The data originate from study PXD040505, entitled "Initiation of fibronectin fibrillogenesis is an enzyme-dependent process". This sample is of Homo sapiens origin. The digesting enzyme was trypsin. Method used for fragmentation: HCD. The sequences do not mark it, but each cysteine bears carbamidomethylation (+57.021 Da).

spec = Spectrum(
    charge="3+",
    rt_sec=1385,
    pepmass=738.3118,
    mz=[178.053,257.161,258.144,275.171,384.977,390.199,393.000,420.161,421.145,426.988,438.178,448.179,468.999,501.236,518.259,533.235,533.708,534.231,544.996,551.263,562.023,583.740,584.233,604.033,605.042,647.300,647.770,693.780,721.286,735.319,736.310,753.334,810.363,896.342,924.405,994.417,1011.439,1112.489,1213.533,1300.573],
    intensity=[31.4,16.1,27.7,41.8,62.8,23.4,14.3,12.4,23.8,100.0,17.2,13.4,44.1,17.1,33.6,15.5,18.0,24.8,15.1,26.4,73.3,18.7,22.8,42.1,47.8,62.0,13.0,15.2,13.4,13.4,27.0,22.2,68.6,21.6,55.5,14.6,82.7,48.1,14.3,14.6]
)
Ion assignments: y8 = 1011.439; y6 = 810.363; y5 = 647.300; y7 = 924.405; y9 = 1112.489; y2 = 275.171; y4 = 518.259; y2-NH3 = 258.144; b6-NH3 = 736.310; b5 = 551.263; b5-NH3 = 534.231; b4-NH3 = 421.145; y3 = 390.199; b6 = 753.334; b7-NH3 = 896.342; b4 = 438.178; y4-NH3 = 501.236; y2-H2O = 257.161; b12-NH3²⁺ = 693.780; y8-NH3 = 994.417; y11 = 1300.573; y10 = 1213.533; b6-H2O = 735.319; b7-H2O²⁺ = 448.179; b4-H2O = 420.161
Top hit: QDGHLW(ox)CSTTSNYEQDQK (good, 90%)
Modifications: oxidation on W6; Calculated mass: 2211.9127 Da; Precursor mass error: +0.4 ppm; Bonds covered: 13 of 17; Protein: Fibronectin (FN1, P02751); Protein positions: 380-397; Precursor neutral mass: 2211.914 Da; Residues whose order the peaks leave open: Q1-H4, Q17-K18